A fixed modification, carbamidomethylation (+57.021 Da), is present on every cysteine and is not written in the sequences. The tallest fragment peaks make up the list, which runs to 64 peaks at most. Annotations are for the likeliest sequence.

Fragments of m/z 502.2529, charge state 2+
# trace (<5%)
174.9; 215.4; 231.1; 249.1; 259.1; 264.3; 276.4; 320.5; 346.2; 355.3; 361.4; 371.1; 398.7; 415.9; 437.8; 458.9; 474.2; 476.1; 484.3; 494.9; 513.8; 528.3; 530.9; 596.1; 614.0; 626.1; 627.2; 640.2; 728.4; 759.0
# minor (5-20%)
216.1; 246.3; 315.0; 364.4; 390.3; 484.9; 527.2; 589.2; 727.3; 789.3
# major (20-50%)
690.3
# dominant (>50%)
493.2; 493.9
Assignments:
276.4 y2
390.3 y3
527.2 y4
264.3 y4++
727.3 y6
437.8 y7++
249.1 a2
364.4 b3 or y6++
493.2 precursor-H2O++
528.3 y4 M+1
Ranking:
#1 EFSLHNTR, very high, 99%
Modifications: none
Mass error: +2.9 ppm
Backbone bonds with an ion: 5 of 7
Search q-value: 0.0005
Protein: Elongation factor G (fusA, A0A2T5IP98)
Protein's organism: Trichococcus patagoniensis
Order taken from the database: S3-L4, T7-R8

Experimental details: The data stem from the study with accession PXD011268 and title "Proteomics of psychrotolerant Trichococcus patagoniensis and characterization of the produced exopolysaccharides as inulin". Sample origin: Trichococcus patagoniensis. Experimental condition: strain: DSM 18806T; material: cells; treatment: growth at 30 °C; extract: French press lysate, in-gel tryptic digest; fraction: gel slice a. Enzyme: trypsin. MS instrument: LTQ Orbitrap | fragmentation: CID. Fragment masses are of low resolution, good to about 0.5 m/z.